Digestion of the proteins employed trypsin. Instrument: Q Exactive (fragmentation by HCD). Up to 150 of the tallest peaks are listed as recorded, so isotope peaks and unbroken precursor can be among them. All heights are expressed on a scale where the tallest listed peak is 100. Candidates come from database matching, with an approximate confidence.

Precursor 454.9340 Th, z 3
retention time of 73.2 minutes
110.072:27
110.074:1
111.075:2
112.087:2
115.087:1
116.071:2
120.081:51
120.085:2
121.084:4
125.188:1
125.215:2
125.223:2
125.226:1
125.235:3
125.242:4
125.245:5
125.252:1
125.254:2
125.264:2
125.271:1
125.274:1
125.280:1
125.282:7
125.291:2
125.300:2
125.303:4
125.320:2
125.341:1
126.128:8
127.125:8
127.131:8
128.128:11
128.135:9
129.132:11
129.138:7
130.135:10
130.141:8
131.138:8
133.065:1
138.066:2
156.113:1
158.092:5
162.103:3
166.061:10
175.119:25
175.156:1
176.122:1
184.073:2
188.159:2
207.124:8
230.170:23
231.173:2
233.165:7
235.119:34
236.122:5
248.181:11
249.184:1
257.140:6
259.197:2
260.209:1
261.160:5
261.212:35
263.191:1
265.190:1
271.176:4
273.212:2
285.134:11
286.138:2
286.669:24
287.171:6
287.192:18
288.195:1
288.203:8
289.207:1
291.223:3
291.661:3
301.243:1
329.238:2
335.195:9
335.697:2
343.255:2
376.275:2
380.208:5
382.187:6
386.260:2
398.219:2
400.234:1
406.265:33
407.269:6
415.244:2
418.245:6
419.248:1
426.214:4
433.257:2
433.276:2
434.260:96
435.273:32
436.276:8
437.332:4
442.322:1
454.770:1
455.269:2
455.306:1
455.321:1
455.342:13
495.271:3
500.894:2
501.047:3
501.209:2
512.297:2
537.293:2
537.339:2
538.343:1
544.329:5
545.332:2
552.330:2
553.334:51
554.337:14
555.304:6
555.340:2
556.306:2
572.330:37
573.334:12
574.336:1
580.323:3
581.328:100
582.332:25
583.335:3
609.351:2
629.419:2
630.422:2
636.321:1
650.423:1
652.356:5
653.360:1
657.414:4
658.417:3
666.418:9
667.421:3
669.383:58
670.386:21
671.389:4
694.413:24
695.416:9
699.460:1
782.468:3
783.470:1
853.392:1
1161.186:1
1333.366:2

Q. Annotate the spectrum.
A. 175.12 y1, 288.20 y2, 435.27 y3, 572.33 y4, 286.67 y4 2+, 669.38 y5, 335.20 y5 2+, 782.47 y6, 287.19 b1, 434.26 b2, 581.33 b3, 694.41 b4, 158.09 y1-NH3, 271.18 y2-NH3, 418.25 y3-NH3, 555.30 y4-NH3, 652.36 y5-NH3, 259.20 a1, 406.27 a2, 553.33 a3, 666.42 a4, 207.12 int PH-CO, 233.17 int FL-CO, 235.12 int PH, 257.14 int HF-CO, 261.16 int FL, 285.13 int HF, 382.19 int PHF, 398.22 int HFL, 495.27 int FLPH, 110.07 imm H, 112.09 imm R-NH3, 120.08 imm F, 230.17 whole tag, 126.13 reporter, 127.13 reporter, 127.13 reporter, 128.13 reporter, 128.14 reporter, 129.13 reporter, 129.14 reporter, 130.14 reporter, 130.14 reporter, 131.14 reporter, 111.08 imm H iso1, 121.08 imm F iso1, 176.12 y1 iso1, 231.17 whole tag iso1, 236.12 int PH iso1, 286.14 int HF iso1, 287.17 y4 2+ iso1, 288.20 b1 iso1, 289.21 y2 iso1, 335.70 y5 2+ iso1, 407.27 a2 iso1, 419.25 y3-NH3 iso1, 436.28 y3 iso1, 554.34 a3 iso1, 555.34 a3 iso2, 556.31 y4-NH3 iso1, 573.33 y4 iso1, 574.34 y4 iso2, 582.33 b3 iso1, 583.34 b3 iso2, 653.36 y5-NH3 iso1, 667.42 a4 iso1, 670.39 y5 iso1, 671.39 y5 iso2, 695.42 b4 iso1, 783.47 y6 iso1

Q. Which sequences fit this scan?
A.
1. [TMT6plex]-GFFLPHFLR: 99%

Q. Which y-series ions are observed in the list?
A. y1, y2, y3, y4, y5 and y6.